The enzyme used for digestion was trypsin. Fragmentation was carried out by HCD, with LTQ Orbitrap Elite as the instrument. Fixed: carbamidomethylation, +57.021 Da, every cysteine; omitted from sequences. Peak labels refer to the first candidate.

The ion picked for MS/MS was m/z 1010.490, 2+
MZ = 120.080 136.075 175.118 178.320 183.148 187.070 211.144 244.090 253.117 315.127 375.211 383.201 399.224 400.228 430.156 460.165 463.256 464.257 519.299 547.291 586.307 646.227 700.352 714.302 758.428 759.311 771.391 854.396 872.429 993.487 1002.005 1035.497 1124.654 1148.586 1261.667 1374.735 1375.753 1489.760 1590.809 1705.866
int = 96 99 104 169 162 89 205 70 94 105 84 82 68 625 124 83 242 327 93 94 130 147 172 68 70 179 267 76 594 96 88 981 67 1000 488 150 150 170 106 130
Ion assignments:
- 136.075: imm Y
- 175.118: y_1+
- 187.070: b_2+
- 244.090: int. QD
- 315.127: b_3+
- 383.201: y_4-NH3+
- 400.228: y_4+
- 430.156: b_4+
- 460.165: int. QDTD
- 586.307: y_5+
- 646.227: b_6+
- 700.352: y_6+
- 759.311: b_7+
- 771.391: y_7+
- 854.396: b_8-H2O+
- 872.429: y_8+
- 1035.497: y_9+
- 1148.586: y_10+
- 1261.667: y_11+
- 1374.735: y_12+
- 1489.760: y_13+
- 1590.809: y_14+
- 1705.866: y_15+
Peptide call: DAQDTDLLLYTANWPGAR
Probability correct: 99%
Other candidates: nothing close
Modifications: none | Intensity explained: 73%